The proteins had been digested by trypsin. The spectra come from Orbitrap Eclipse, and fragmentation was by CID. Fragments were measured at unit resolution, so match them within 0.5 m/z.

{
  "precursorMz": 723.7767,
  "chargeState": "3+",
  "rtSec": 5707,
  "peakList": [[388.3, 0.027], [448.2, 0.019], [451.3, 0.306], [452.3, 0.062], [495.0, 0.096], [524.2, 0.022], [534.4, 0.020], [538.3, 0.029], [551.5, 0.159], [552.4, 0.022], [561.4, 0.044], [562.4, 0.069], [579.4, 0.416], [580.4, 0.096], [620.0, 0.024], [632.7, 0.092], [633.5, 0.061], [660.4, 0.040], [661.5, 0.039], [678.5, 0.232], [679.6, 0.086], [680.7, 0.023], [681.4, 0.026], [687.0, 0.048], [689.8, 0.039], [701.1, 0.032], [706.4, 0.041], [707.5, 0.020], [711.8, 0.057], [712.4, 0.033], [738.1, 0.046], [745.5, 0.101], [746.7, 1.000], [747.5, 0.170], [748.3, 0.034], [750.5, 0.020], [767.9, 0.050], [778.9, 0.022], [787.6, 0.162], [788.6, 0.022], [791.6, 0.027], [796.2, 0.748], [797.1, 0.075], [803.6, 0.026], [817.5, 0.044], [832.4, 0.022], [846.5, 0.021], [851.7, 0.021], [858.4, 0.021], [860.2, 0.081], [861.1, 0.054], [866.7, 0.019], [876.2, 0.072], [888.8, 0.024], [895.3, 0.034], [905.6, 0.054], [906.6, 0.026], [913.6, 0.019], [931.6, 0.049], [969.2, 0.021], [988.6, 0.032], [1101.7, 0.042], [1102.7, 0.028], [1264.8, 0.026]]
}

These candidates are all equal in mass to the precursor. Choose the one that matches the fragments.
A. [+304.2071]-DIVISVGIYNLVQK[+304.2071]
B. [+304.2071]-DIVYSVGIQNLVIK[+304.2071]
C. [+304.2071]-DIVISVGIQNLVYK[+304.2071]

(A)
b and y ions that find a matching peak: 15 for A, 2 for B and 10 for C.

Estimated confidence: 99%
What each peak is:
m/z 746.7: b11²⁺
m/z 796.2: b12²⁺
m/z 579.4: y2
m/z 451.3: y1
m/z 678.5: y3
m/z 551.5: b8²⁺
m/z 745.5: b4
m/z 580.4: y2+i
m/z 495.0: b7²⁺
m/z 632.7: b9²⁺
m/z 679.6: y3+i
m/z 860.2: b13²⁺
m/z 562.4: y2-NH3
m/z 452.3: y1+i
m/z 905.6: y5
m/z 931.6: b6
m/z 561.4: y2-H2O
m/z 1101.7: b8
m/z 988.6: b7
m/z 1102.7: b8+i
m/z 791.6: y4
m/z 1264.8: b9
m/z 906.6: y5+i
m/z 620.0: y8²⁺
m/z 832.4: b5